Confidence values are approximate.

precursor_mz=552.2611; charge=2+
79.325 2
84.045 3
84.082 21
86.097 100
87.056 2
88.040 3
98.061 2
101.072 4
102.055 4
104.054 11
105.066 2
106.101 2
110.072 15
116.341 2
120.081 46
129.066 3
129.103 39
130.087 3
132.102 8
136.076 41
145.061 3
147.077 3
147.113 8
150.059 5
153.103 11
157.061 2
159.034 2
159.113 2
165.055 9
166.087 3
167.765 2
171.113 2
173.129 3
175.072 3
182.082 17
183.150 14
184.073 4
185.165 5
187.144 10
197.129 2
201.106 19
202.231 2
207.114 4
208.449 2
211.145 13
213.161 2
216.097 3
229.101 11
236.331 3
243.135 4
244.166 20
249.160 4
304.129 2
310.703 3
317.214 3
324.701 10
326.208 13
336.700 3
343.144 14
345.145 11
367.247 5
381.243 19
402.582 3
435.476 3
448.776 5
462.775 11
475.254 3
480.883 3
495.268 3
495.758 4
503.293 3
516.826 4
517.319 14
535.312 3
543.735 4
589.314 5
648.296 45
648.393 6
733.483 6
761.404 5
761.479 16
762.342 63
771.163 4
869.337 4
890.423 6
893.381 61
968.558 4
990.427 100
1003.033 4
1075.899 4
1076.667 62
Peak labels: 86.097: immonium L/I; 990.427: y8; 762.342: y6; 893.381: y7; 648.296: y5; 183.150: a2; 343.144: internal PMN; 211.145: b2; 104.054: immonium M; 150.059: y1; 87.056: immonium N
Best hit: LPMNPRNMM
Conf.: 95%
Mods: none
Theoretical neutral mass: 1102.5086 Da
Error: -0.8 ppm
Intensity explained: 41%
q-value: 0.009
Protein match: CCR4-NOT transcription complex subunit 2 (CNOT2, Q9NZN8)
Location: 132-140
Species: Homo sapiens
Neutral mass: 1102.508 Da

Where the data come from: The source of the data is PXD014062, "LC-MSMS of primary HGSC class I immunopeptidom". The sample comes from Homo sapiens. Sample conditions: material: ovarian tumor tissue; clinical group: high-grade serous ovarian carcinoma; extract: MHC class I immunoprecipitated peptides (W6/32). The peptides were analyzed without enzymatic digestion. The mass spectrometer was Q Exactive HF.